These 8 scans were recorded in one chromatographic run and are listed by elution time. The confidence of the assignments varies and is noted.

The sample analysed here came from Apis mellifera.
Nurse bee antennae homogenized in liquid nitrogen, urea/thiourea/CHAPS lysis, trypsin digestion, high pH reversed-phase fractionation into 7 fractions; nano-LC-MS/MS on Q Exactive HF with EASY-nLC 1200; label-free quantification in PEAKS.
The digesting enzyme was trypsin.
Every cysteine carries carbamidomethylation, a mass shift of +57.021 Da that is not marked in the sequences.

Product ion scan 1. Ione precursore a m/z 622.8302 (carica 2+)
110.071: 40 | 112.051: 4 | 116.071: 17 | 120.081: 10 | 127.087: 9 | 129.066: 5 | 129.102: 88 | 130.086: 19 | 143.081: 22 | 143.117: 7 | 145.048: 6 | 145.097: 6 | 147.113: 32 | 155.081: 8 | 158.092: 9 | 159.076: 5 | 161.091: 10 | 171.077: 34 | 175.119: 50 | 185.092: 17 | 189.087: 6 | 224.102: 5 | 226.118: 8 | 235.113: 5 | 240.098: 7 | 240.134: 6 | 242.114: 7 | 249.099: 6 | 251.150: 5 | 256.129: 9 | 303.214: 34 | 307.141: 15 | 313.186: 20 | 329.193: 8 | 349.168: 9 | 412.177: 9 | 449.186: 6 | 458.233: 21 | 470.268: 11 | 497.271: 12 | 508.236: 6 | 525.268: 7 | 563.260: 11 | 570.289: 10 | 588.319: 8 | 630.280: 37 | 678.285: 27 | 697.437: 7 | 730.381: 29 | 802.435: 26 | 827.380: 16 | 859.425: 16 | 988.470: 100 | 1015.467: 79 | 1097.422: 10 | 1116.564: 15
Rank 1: KKEEAAAAEAAR
Conf.: 0.90
Matched peaks:
110.071: 40 [?] | 112.051: 4 [?] | 116.071: 17 [?] | 120.081: 10 [?] | 127.087: 9 [?] | 129.066: 5 [?] | 129.102: 88 [?] | 130.086: 19 [?] | 143.081: 22 [?] | 143.117: 7 [?] | 145.048: 6 [?] | 145.097: 6 [?] | 147.113: 32 [?] | 155.081: 8 [?] | 158.092: 9 [y1-NH3] | 159.076: 5 [?] | 161.091: 10 [?] | 171.077: 34 [?] | 175.119: 50 [y1] | 185.092: 17 [?] | 189.087: 6 [?] | 224.102: 5 [?] | 226.118: 8 [?] | 235.113: 5 [?] | 240.098: 7 [?] | 240.134: 6 [?] | 242.114: 7 [?] | 249.099: 6 [?] | 251.150: 5 [?] | 256.129: 9 [?] | 303.214: 34 [?] | 307.141: 15 [?] | 313.186: 20 [?] | 329.193: 8 [?] | 349.168: 9 [?] | 412.177: 9 [?] | 449.186: 6 [?] | 458.233: 21 [?] | 470.268: 11 [?] | 497.271: 12 [b4-H2O] | 508.236: 6 [?] | 525.268: 7 [?] | 563.260: 11 [?] | 570.289: 10 [?] | 588.319: 8 [?] | 630.280: 37 [?] | 678.285: 27 [?] | 697.437: 7 [?] | 730.381: 29 [y8] | 802.435: 26 [?] | 827.380: 16 [?] | 859.425: 16 [y9] | 988.470: 100 [y10] | 1015.467: 79 [?] | 1097.422: 10 [?] | 1116.564: 15 [y11]

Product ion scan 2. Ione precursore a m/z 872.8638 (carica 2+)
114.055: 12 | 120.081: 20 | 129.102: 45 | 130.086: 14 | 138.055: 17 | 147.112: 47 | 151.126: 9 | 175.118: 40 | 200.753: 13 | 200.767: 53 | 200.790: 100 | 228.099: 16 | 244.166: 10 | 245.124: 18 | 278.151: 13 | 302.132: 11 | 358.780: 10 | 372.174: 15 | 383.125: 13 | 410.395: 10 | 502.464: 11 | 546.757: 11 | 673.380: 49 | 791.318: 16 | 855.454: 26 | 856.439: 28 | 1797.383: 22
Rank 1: [Acetyl]-ANCQDTDKTEDFMK
Conf.: 0.55
Matched peaks:
114.055: 12 [b1] | 120.081: 20 [immonium F] | 129.102: 45 [y1-H2O] | 130.086: 14 [y1-NH3] | 138.055: 17 [?] | 147.112: 47 [y1] | 151.126: 9 [?] | 175.118: 40 [?] | 200.753: 13 [?] | 200.767: 53 [?] | 200.790: 100 [?] | 228.099: 16 [b2] | 244.166: 10 [?] | 245.124: 18 [?] | 278.151: 13 [y2] | 302.132: 11 [?] | 358.780: 10 [?] | 372.174: 15 [?] | 383.125: 13 [?] | 410.395: 10 [?] | 502.464: 11 [?] | 546.757: 11 [?] | 673.380: 49 [?] | 791.318: 16 [?] | 855.454: 26 [?] | 856.439: 28 [?] | 1797.383: 22 [?]

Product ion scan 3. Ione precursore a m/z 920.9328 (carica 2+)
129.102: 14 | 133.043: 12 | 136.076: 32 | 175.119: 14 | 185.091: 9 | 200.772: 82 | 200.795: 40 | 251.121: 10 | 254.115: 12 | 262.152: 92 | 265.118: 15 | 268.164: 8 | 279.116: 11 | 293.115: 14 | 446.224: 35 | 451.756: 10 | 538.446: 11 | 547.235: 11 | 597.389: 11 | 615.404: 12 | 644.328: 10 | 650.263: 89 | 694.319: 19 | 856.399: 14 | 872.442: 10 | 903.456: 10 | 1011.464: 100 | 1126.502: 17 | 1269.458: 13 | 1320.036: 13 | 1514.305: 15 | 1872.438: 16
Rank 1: no reliable match

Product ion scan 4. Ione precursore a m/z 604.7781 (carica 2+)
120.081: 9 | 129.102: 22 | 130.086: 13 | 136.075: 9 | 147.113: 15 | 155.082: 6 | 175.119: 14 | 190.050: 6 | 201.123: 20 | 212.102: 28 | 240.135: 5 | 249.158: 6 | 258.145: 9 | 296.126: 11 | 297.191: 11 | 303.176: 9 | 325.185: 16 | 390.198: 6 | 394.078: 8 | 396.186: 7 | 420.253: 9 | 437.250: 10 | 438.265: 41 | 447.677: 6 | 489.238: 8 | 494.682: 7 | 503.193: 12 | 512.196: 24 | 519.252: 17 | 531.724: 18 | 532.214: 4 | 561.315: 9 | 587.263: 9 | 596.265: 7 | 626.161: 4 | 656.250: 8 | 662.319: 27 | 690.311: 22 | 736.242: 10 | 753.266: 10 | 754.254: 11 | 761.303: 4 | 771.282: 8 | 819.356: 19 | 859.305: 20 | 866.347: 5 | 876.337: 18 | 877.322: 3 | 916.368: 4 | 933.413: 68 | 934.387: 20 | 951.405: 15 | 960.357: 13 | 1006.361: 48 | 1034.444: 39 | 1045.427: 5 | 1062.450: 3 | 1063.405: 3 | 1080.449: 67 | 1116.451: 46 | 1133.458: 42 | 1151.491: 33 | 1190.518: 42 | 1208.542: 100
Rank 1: LSNM[Oxidation]EEVNEK
Conf.: 0.35
Matched peaks:
120.081: 9 [?] | 129.102: 22 [y1-H2O] | 130.086: 13 [y1-NH3] | 136.075: 9 [?] | 147.113: 15 [y1] | 155.082: 6 [?] | 175.119: 14 [?] | 190.050: 6 [?] | 201.123: 20 [b2] | 212.102: 28 [?] | 240.135: 5 [?] | 249.158: 6 [?] | 258.145: 9 [y2-H2O] | 296.126: 11 [?] | 297.191: 11 [?] | 303.176: 9 [?] | 325.185: 16 [?] | 390.198: 6 [y3] | 394.078: 8 [?] | 396.186: 7 [?] | 420.253: 9 [?] | 437.250: 10 [?] | 438.265: 41 [?] | 447.677: 6 [?] | 489.238: 8 [?] | 494.682: 7 [?] | 503.193: 12 [?] | 512.196: 24 [?] | 519.252: 17 [?] | 531.724: 18 [?] | 532.214: 4 [?] | 561.315: 9 [?] | 587.263: 9 [?] | 596.265: 7 [p-NH3²⁺] | 626.161: 4 [?] | 656.250: 8 [?] | 662.319: 27 [?] | 690.311: 22 [?] | 736.242: 10 [?] | 753.266: 10 [?] | 754.254: 11 [?] | 761.303: 4 [?] | 771.282: 8 [?] | 819.356: 19 [b7] | 859.305: 20 [?] | 866.347: 5 [?] | 876.337: 18 [?] | 877.322: 3 [?] | 916.368: 4 [b8-NH3] | 933.413: 68 [?] | 934.387: 20 [?] | 951.405: 15 [?] | 960.357: 13 [?] | 1006.361: 48 [?] | 1034.444: 39 [a9] | 1045.427: 5 [?] | 1062.450: 3 [b9] | 1063.405: 3 [?] | 1080.449: 67 [?] | 1116.451: 46 [?] | 1133.458: 42 [?] | 1151.491: 33 [?] | 1190.518: 42 [?] | 1208.542: 100 [p]

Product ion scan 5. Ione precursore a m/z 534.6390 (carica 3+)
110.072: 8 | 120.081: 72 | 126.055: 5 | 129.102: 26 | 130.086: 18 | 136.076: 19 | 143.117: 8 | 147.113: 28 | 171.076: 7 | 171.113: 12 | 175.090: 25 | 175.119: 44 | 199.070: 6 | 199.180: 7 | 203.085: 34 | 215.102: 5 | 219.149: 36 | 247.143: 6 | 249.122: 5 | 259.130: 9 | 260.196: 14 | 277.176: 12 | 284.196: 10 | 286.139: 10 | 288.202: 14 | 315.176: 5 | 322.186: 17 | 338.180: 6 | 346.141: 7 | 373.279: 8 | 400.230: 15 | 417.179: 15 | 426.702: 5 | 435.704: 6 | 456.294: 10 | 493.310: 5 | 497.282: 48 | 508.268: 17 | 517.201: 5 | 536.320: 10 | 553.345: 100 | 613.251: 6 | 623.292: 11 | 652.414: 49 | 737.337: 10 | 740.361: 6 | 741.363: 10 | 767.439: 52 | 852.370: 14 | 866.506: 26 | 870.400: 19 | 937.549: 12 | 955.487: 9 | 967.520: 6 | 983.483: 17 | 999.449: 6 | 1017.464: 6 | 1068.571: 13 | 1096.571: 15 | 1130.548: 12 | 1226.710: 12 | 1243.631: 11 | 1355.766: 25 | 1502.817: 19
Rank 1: VFEGNRPTNTILLK
Conf.: 0.80
Matched peaks:
110.072: 8 [?] | 120.081: 72 [immonium F] | 126.055: 5 [?] | 129.102: 26 [y1-H2O] | 130.086: 18 [y1-NH3] | 136.076: 19 [?] | 143.117: 8 [?] | 147.113: 28 [y1] | 171.076: 7 [?] | 171.113: 12 [?] | 175.090: 25 [?] | 175.119: 44 [?] | 199.070: 6 [?] | 199.180: 7 [?] | 203.085: 34 [?] | 215.102: 5 [?] | 219.149: 36 [a2] | 247.143: 6 [b2] | 249.122: 5 [?] | 259.130: 9 [?] | 260.196: 14 [y2] | 277.176: 12 [?] | 284.196: 10 [?] | 286.139: 10 [?] | 288.202: 14 [?] | 315.176: 5 [?] | 322.186: 17 [?] | 338.180: 6 [?] | 346.141: 7 [?] | 373.279: 8 [y3] | 400.230: 15 [?] | 417.179: 15 [?] | 426.702: 5 [?] | 435.704: 6 [?] | 456.294: 10 [?] | 493.310: 5 [?] | 497.282: 48 [?] | 508.268: 17 [?] | 517.201: 5 [?] | 536.320: 10 [?] | 553.345: 100 [?] | 613.251: 6 [?] | 623.292: 11 [?] | 652.414: 49 [?] | 737.337: 10 [?] | 740.361: 6 [?] | 741.363: 10 [?] | 767.439: 52 [?] | 852.370: 14 [?] | 866.506: 26 [?] | 870.400: 19 [?] | 937.549: 12 [?] | 955.487: 9 [?] | 967.520: 6 [?] | 983.483: 17 [?] | 999.449: 6 [?] | 1017.464: 6 [?] | 1068.571: 13 [?] | 1096.571: 15 [?] | 1130.548: 12 [?] | 1226.710: 12 [y11] | 1243.631: 11 [?] | 1355.766: 25 [y12] | 1502.817: 19 [y13]
Another precursor seems to contribute: VALVYGQMNEPPGAR/3 at m/z 534.61, with 171.113 b2, 175.119 y1, 284.196 b3, 400.230 y4, 497.282 y5, 740.361 y7

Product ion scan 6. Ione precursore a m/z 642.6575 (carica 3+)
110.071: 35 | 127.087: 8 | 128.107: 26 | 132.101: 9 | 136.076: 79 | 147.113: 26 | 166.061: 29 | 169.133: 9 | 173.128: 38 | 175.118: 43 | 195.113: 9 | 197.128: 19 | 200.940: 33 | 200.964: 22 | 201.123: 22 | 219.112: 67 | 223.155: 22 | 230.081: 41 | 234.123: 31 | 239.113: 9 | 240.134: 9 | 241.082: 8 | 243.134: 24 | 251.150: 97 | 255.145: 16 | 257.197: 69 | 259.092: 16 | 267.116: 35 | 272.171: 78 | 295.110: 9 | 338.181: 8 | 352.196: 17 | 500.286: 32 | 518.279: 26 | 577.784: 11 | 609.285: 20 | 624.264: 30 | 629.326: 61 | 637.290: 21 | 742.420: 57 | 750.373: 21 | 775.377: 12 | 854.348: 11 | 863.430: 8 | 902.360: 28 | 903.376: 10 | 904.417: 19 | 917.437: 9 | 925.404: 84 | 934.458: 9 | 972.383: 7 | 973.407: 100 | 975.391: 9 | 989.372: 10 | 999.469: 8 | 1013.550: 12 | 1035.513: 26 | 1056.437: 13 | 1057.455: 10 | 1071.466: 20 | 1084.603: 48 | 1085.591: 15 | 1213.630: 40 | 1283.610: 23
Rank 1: VTGSSGSHEASAIIEVEPR
Conf.: 0.99
Matched peaks:
110.071: 35 [immonium H] | 127.087: 8 [?] | 128.107: 26 [?] | 132.101: 9 [?] | 136.076: 79 [?] | 147.113: 26 [?] | 166.061: 29 [?] | 169.133: 9 [?] | 173.128: 38 [a2] | 175.118: 43 [y1] | 195.113: 9 [?] | 197.128: 19 [?] | 200.940: 33 [?] | 200.964: 22 [?] | 201.123: 22 [b2] | 219.112: 67 [?] | 223.155: 22 [?] | 230.081: 41 [?] | 234.123: 31 [?] | 239.113: 9 [?] | 240.134: 9 [b3-H2O] | 241.082: 8 [?] | 243.134: 24 [?] | 251.150: 97 [?] | 255.145: 16 [y2-NH3] | 257.197: 69 [?] | 259.092: 16 [?] | 267.116: 35 [?] | 272.171: 78 [y2] | 295.110: 9 [?] | 338.181: 8 [?] | 352.196: 17 [?] | 500.286: 32 [y4] | 518.279: 26 [?] | 577.784: 11 [?] | 609.285: 20 [?] | 624.264: 30 [?] | 629.326: 61 [y5] | 637.290: 21 [?] | 742.420: 57 [y6] | 750.373: 21 [?] | 775.377: 12 [?] | 854.348: 11 [?] | 863.430: 8 [y17²⁺] | 902.360: 28 [?] | 903.376: 10 [?] | 904.417: 19 [?] | 917.437: 9 [?] | 925.404: 84 [?] | 934.458: 9 [?] | 972.383: 7 [?] | 973.407: 100 [?] | 975.391: 9 [?] | 989.372: 10 [?] | 999.469: 8 [?] | 1013.550: 12 [y9] | 1035.513: 26 [?] | 1056.437: 13 [?] | 1057.455: 10 [?] | 1071.466: 20 [b12] | 1084.603: 48 [y10] | 1085.591: 15 [?] | 1213.630: 40 [y11] | 1283.610: 23 [?]

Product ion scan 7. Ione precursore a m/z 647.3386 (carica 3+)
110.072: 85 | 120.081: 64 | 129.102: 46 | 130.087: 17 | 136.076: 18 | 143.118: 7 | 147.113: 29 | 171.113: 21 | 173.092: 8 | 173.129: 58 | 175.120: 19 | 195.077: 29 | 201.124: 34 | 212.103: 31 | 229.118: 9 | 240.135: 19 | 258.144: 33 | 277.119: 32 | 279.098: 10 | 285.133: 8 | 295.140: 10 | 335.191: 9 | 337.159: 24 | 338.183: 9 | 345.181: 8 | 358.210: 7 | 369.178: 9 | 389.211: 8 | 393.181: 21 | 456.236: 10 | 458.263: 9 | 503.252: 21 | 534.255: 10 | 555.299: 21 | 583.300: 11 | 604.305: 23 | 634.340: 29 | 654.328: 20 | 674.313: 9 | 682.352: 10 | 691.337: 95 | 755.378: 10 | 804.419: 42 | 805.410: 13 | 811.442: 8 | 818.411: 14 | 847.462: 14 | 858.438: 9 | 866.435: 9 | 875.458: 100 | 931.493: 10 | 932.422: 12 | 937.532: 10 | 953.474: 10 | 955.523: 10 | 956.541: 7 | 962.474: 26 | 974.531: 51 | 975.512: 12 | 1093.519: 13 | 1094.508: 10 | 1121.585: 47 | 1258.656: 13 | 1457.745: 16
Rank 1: NPTAVAQHFVALSTNNQK
Conf.: 0.99
Matched peaks:
110.072: 85 [immonium H] | 120.081: 64 [immonium F] | 129.102: 46 [y1-H2O] | 130.087: 17 [y1-NH3] | 136.076: 18 [?] | 143.118: 7 [int(AV-CO)] | 147.113: 29 [y1] | 171.113: 21 [int(AV)] | 173.092: 8 [int(TA)] | 173.129: 58 [int(LS-CO)] | 175.120: 19 [?] | 195.077: 29 [b2-NH3] | 201.124: 34 [int(LS)] | 212.103: 31 [b2] | 229.118: 9 [?] | 240.135: 19 [?] | 258.144: 33 [y2-NH3] | 277.119: 32 [?] | 279.098: 10 [?] | 285.133: 8 [int(HF)] | 295.140: 10 [b3-H2O] | 335.191: 9 [?] | 337.159: 24 [int(AQH)] | 338.183: 9 [?] | 345.181: 8 [?] | 358.210: 7 [?] | 369.178: 9 [?] | 389.211: 8 [y3] | 393.181: 21 [?] | 456.236: 10 [?] | 458.263: 9 [?] | 503.252: 21 [y4] | 534.255: 10 [?] | 555.299: 21 [?] | 583.300: 11 [?] | 604.305: 23 [y5] | 634.340: 29 [?] | 654.328: 20 [?] | 674.313: 9 [y6-NH3] | 682.352: 10 [b7] | 691.337: 95 [y6] | 755.378: 10 [?] | 804.419: 42 [y7] | 805.410: 13 [?] | 811.442: 8 [?] | 818.411: 14 [?] | 847.462: 14 [?] | 858.438: 9 [y8-NH3] | 866.435: 9 [?] | 875.458: 100 [y8] | 931.493: 10 [?] | 932.422: 12 [?] | 937.532: 10 [?] | 953.474: 10 [?] | 955.523: 10 [?] | 956.541: 7 [?] | 962.474: 26 [?] | 974.531: 51 [y9] | 975.512: 12 [?] | 1093.519: 13 [?] | 1094.508: 10 [?] | 1121.585: 47 [y10] | 1258.656: 13 [y11] | 1457.745: 16 [y13]

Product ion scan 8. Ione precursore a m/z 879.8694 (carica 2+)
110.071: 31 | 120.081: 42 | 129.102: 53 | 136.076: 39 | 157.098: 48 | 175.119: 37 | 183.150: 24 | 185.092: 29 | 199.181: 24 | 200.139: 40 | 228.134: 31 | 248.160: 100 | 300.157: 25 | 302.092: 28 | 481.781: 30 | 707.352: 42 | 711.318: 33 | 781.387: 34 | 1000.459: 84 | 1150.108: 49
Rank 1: SPSEDNEFIDDFDTK
Conf.: 0.60
Matched peaks:
110.071: 31 [?] | 120.081: 42 [immonium F] | 129.102: 53 [y1-H2O] | 136.076: 39 [?] | 157.098: 48 [a2] | 175.119: 37 [?] | 183.150: 24 [?] | 185.092: 29 [b2] | 199.181: 24 [?] | 200.139: 40 [?] | 228.134: 31 [?] | 248.160: 100 [y2] | 300.157: 25 [?] | 302.092: 28 [?] | 481.781: 30 [?] | 707.352: 42 [?] | 711.318: 33 [?] | 781.387: 34 [?] | 1000.459: 84 [y8] | 1150.108: 49 [?]